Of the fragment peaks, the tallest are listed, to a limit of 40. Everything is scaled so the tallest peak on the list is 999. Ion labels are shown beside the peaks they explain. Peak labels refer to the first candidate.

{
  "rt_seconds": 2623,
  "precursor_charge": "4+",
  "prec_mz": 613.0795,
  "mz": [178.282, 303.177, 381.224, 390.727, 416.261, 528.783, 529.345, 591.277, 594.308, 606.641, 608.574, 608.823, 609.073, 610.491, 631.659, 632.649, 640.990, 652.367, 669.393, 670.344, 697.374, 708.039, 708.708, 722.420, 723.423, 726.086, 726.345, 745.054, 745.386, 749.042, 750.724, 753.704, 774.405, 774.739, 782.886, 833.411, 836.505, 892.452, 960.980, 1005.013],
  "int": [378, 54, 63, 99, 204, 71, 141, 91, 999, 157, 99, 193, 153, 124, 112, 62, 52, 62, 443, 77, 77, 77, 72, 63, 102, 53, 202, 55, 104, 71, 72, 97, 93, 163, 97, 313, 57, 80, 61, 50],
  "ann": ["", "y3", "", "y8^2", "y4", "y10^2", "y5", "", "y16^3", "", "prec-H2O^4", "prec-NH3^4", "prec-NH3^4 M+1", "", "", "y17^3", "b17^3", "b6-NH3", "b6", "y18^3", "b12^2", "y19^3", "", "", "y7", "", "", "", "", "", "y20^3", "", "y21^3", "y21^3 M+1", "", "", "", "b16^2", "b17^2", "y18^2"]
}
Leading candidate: KAQLIDVREPNEFEGGHILGAR, 99%
Mods: none
Molecular formula: C107H173N33O33
Theoretical neutral mass: 2448.2874 Da
Mass error: +0.6 ppm
Intensity explained: 62%
Backbone bonds with an ion: 13 of 21
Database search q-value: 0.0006
Measured neutral mass: 2448.289 Da

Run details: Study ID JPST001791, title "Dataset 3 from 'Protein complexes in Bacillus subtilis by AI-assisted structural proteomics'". This sample is of Bacillus subtilis subsp. subtilis str. 168 origin. Sample details: strain: 168; material: cells, soluble proteome; treatment: in-cell crosslinking with DSSO; extract: crosslinked peptides enriched by cation exchange and size exclusion chromatography. Enzyme: trypsin. What were the spectra measured on? Orbitrap Fusion Lumos.